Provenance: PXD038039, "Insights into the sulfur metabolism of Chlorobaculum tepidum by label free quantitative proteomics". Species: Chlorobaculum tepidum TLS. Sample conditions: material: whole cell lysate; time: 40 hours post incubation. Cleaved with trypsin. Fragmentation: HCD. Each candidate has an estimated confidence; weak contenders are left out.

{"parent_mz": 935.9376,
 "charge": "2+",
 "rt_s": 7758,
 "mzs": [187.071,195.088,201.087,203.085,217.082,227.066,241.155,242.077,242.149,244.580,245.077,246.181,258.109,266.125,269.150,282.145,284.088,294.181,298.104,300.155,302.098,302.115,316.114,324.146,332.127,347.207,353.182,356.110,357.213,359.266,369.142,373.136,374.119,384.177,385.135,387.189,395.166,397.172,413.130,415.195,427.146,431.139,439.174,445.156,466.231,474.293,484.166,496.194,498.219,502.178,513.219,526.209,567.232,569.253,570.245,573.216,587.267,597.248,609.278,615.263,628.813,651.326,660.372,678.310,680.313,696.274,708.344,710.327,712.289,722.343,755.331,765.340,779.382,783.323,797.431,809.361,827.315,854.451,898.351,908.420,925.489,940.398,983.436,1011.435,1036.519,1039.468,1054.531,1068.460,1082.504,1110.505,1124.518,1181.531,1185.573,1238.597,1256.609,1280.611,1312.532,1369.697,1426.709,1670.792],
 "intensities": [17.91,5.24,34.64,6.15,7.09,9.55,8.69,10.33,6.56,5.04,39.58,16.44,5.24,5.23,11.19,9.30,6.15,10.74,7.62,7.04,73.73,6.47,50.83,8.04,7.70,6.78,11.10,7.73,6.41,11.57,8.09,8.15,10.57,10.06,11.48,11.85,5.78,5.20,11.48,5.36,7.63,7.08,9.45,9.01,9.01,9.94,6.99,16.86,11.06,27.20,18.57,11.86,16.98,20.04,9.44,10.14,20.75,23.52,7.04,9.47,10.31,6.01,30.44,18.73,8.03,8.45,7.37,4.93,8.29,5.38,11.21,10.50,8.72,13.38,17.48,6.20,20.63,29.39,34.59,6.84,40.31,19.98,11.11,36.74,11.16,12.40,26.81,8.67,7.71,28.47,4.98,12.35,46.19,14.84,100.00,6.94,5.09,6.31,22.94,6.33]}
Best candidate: AEDEGIAMEAGHWDLVK - confident, 99%
Modified residues: none
Calculated mass: 1869.8567 Da
Matched intensity: 53%
Backbone bonds with an ion: 14 of 16
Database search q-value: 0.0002
Cleavage: one end was not made by the enzyme
Fragment matches:
| m/z | ion |
|---|---|
| 246.18 | y2 |
| 359.27 | y3 |
| 474.29 | y4 |
| 660.37 | y5 |
| 797.43 | y6 |
| 854.45 | y7 |
| 925.49 | y8 |
| 1054.53 | y9 |
| 1185.57 | y10 |
| 1256.61 | y11 |
| 628.81 | y11^2 |
| 1369.70 | y12 |
| 1426.71 | y13 |
| 1670.79 | y15 |
| 201.09 | b2 |
| 316.11 | b3 |
| 445.16 | b4 |
| 502.18 | b5 |
| 615.26 | b6 |
| 1036.52 | y9-H2O |
| 1238.60 | y11-H2O |
| 298.10 | b3-H2O |
| 427.15 | b4-H2O |
| 484.17 | b5-H2O |
| 597.25 | b6-H2O |
| 587.27 | a6 |
| 242.15 | int GIA |
| 258.11 | int EAG |
| 266.13 | int AGH |
| 282.15 | int EGI-H2O |
| 284.09 | int DEG-H2O |
| 300.16 | int EGI |
| 302.10 | int DEG |
| 332.13 | int AME |
| 356.11 | int EDE-H2O |
| 374.12 | int EDE |
| 395.17 | int EAGH |
| 415.20 | int WDL |
| 431.14 | int EDEG |
| 439.17 | int HWD |
| 496.19 | int GHWD |